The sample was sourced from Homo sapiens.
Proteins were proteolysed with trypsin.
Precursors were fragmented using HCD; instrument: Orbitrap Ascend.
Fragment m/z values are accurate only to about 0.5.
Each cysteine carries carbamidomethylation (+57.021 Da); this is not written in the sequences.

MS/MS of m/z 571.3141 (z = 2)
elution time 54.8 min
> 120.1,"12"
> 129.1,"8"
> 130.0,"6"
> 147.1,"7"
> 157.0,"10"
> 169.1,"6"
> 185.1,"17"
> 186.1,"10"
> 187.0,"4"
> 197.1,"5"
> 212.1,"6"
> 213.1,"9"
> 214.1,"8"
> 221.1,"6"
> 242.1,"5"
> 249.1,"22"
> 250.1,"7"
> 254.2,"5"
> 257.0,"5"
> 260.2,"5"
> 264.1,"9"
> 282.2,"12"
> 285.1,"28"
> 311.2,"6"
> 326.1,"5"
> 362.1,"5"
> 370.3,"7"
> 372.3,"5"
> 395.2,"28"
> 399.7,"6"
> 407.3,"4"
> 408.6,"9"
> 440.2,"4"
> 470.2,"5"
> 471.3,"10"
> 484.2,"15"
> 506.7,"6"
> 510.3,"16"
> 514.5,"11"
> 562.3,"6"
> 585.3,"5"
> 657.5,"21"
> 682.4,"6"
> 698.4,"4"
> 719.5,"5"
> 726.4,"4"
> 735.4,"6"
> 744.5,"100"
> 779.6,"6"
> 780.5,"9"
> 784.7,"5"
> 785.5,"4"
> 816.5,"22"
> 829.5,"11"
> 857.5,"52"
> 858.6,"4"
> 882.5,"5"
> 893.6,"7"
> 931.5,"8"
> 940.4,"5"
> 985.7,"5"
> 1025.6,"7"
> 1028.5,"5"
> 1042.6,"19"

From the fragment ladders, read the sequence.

The precursor appears at m/z 571.3141 with charge 2+; its neutral mass is 1140.614 Da.

y series | from C-terminus | start H2O + H+ (19.018):
y? 185.1: +166.1 = an open gap
y? 282.2: +97.1 = P
y? 395.2: +113.0 = L/I
y? 510.3: +115.1 = D
y? 657.5: +147.2 = F
y? 744.5: +87.0 = S
y? 857.5: +113.0 = L/I
y? 985.7: +128.2 = K/Q
y? 1042.6: +56.9 = G
Whole peptide (MH+) minus the last y ion: 99.0 = V

With a proton (1.007) as the starting point, the b ladder from the N-terminus reads:
b? 157.0: +156.0 = a gap that may be R, or G + V (this step gives no order)
b? 285.1: +128.1 = K/Q

Sequence with mass gaps: VG(K/Q)LSFDLP{166.1}. Each L may be isoleucine.

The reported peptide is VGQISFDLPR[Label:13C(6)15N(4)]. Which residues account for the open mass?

- R[Label:13C(6)15N(4)]: calculated 166.109, observed 166.1
Whole peptide: calculated 1140.617 Da, measured 1140.614.

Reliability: very high
Peaks accounted for: y1 (185.1); y2 (282.2); y3 (395.2); y4 (510.3); y5 (657.5); y6 (744.5); y7 (857.5); y8 (985.7); y9 (1042.6); b2 (157.0); b3 (285.1); y2-H2O (264.1); y6-H2O (726.4); y8-H2O^2 (484.2); y9-NH3 (1025.6); b9-NH3 (940.4); a2 (129.1); a3 (257.0); a4 (370.3); prec-H2O^2 (562.3); Imm-F (120.1); y7 iso1 (858.6)